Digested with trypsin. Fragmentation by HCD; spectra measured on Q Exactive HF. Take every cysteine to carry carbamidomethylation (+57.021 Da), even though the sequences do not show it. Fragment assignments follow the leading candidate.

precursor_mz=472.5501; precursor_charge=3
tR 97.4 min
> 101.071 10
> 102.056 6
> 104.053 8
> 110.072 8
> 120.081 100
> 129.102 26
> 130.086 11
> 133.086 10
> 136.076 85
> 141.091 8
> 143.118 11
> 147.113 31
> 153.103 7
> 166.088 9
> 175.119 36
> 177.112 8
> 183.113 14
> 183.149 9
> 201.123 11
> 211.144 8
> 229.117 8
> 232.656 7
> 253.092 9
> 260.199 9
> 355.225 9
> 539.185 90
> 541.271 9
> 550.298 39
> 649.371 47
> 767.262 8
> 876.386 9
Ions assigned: 175.119 -> y1; 550.298 -> y4; 649.371 -> y5; 253.092 -> b2; 539.185 -> b5; 104.053 -> immonium M; 110.072 -> immonium H; 120.081 -> immonium F
ID: DHDGNPMVLFDR
P(correct): 90%
Competing matches: none found
Modified residues: none
Chemical formula: C60H90N18O20S
Intensity explained: 51%
Bonds covered: 5 of 11
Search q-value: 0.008
Observed mass: 1414.628 Da